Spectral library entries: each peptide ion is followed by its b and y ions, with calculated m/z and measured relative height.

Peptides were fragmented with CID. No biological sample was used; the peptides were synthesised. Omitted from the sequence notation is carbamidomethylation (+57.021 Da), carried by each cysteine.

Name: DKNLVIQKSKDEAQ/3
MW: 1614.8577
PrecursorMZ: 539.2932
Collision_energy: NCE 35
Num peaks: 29
218.1135 1 y2
244.1292 9 b2
285.6659 3 b5 2+
342.2080 6 b6 2+
347.1561 1 y3
358.1721 4 b3
403.2061 4 y7 2+
406.2372 5 b7 2+
462.1831 2 y4
467.2354 7 y8 2+
470.2847 5 b8 2+
471.2562 13 b4
513.8007 7 b9 2+
523.7775 8 y9 2+
570.3246 40 b5
573.3117 12 y10 2+
577.8482 3 b10 2+
590.2780 2 y5
629.8537 18 y11 2+
635.3617 14 b11 2+
677.3101 28 y6
683.4086 18 b6
686.8752 100 y12 2+
699.8830 10 b12 2+
735.4016 44 b13 2+
805.4050 12 y7
811.4672 9 b7
933.4636 3 y8
1046.5476 2 y9

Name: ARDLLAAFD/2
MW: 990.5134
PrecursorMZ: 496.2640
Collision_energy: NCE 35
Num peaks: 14
228.6319 1 b4 2+
281.1132 28 y2
320.6925 1 b6 2+
352.1503 8 y3
356.2110 4 b7 2+
423.1874 10 y4
429.7452 100 b8 2+
456.2565 2 b4
536.2715 1 y5
569.3406 11 b5
640.3777 19 b6
711.4148 53 b7
764.3825 5 y7
858.4832 6 b8

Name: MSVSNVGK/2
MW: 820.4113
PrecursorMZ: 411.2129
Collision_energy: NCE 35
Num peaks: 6
219.0798 31 b2
318.1482 31 b3
504.2776 69 y5
603.3461 100 y6
618.2916 15 b6
690.3781 85 y7

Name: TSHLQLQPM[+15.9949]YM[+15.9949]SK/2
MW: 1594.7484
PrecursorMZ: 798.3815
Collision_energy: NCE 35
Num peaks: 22
234.1448 2 y2
326.1459 12 b3
381.1802 4 y3
439.2299 14 b4
544.2436 11 y4
567.2885 25 b5
635.8121 2 y10 2+
680.3726 48 b6
681.8127 12 b11 2+
691.2789 2 y5
704.3416 77 y11 2+
725.3287 16 b12 2+
747.8576 9 y12 2+
788.3317 100 y6
808.4312 46 b7
916.3903 21 y7
1029.4744 32 y8
1052.5193 4 b9
1157.5330 29 y9
1215.5826 4 b10
1270.6171 18 y10
1362.6180 5 b11

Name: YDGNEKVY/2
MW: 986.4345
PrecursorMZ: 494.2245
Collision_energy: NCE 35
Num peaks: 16
182.0812 61 y1
279.0975 30 b2
281.1496 9 y2
336.1190 4 b3
354.1534 1 b6 2+
403.6876 21 b7 2+
409.2445 9 y3
412.6929 5 y7 2+
450.1619 5 b4
538.2871 8 y4
579.2045 5 b5
652.3301 4 y5
707.2995 11 b6
709.3515 66 y6
806.3679 100 b7
824.3785 10 y7

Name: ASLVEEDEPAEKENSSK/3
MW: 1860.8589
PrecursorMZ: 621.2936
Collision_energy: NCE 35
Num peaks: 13
272.1605 4 b3
371.2289 7 b4
495.2485 10 y9 2+
500.2715 3 b5
559.7698 7 y10 2+
564.2624 4 y5
681.8046 21 y12 2+
744.3410 1 b7
746.3259 100 y13 2+
795.8601 65 y14 2+
852.4022 15 y15 2+
873.3836 1 b8
895.9182 3 y16 2+

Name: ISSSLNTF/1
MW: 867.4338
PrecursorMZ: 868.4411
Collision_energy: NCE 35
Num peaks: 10
267.1339 3 y2
375.1874 15 b4
381.1768 12 y3
488.2715 51 b5
494.2609 17 y4
581.2930 17 y5
602.3144 82 b6
668.3250 83 y6
703.3621 100 b7
755.3570 6 y7

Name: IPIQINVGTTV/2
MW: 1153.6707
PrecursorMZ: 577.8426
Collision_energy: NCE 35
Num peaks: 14
211.1441 6 b2
219.1339 53 y2
377.2031 24 y4
452.2867 6 b4
476.2715 41 y5
565.3708 59 b5
590.3144 47 y6
679.4138 29 b6
703.3985 6 y7
778.4822 71 b7
831.4570 6 y8
835.5036 12 b8
936.5513 100 b9
1037.5990 29 b10

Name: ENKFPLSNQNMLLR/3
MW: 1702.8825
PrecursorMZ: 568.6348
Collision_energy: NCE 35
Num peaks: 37
175.1190 15 y1
201.1472 3 y3 2+
244.0928 5 b2
260.1317 2 b4 2+
266.6674 3 y4 2+
288.2030 42 y2
308.6581 1 b5 2+
323.6889 5 y5 2+
365.2001 8 b6 2+
372.1878 27 b3
387.7182 18 y6 2+
401.2871 74 y3
408.7162 9 b7 2+
444.7396 63 y7 2+
465.7376 23 b8 2+
488.2556 90 y8 2+
519.2562 41 b4
529.7669 72 b9 2+
532.3276 65 y4
544.7977 12 y9 2+
586.7884 25 b10 2+
593.3240 58 y10 2+
616.3090 3 b5
646.3705 100 y5
652.3086 25 b11 2+
666.8583 30 y11 2+
708.8506 28 b12 2+
729.3930 39 b6
730.9058 19 y12 2+
765.3927 29 b13 2+
774.4291 36 y6
787.9272 7 y13 2+
816.4250 19 b7
888.4720 12 y7
930.4680 7 b8
975.5040 15 y8
1058.5265 2 b9

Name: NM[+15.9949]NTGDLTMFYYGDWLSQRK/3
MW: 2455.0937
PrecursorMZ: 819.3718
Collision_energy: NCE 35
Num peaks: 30
262.0856 6 b2
376.1285 2 b3
409.2376 7 y6 2+
431.2725 1 y3
477.1762 4 b4
495.2618 2 y8 2+
518.3045 3 y4
534.1977 2 b5
576.7935 2 y9 2+
631.3886 3 y5
649.2246 3 b6
658.3251 7 y10 2+
731.8593 10 y11 2+
762.3087 5 b7
797.3796 12 y12 2+
847.9034 26 y13 2+
863.3564 2 b8
904.4454 23 y14 2+
932.4948 2 y7
961.9589 14 y15 2+
989.5163 3 y8
990.4697 68 y16 2+
1040.9935 38 y17 2+
1098.0149 100 y18 2+
1141.4652 1 b10
1152.5796 2 y9
1155.5013 3 b19 2+
1171.5326 1 y19 2+
1315.6429 1 y10
1639.6404 1 b14

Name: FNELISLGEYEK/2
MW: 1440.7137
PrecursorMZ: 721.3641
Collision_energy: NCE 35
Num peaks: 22
262.1186 9 b2
276.1554 2 y2
391.1612 11 b3
439.2187 13 y3
504.2453 24 b4
568.2613 9 y4
590.8084 2 y10 2+
617.3293 31 b5
625.2828 55 y5
647.8299 3 y11 2+
704.3614 11 b6
738.3668 16 y6
817.4454 13 b7
825.3989 100 y7
874.4669 3 b8
938.4829 47 y8
1003.5095 7 b9
1051.5670 19 y9
1166.5729 4 b10
1180.6096 13 y10
1294.6525 1 y11
1295.6154 6 b11

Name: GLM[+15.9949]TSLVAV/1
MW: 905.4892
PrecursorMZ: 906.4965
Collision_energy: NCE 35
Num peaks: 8
401.2758 1 y4
419.1959 2 b4
488.3079 2 y5
506.2279 2 b5
619.3120 18 b6
718.3804 97 b7
736.3909 1 y7
789.4175 100 b8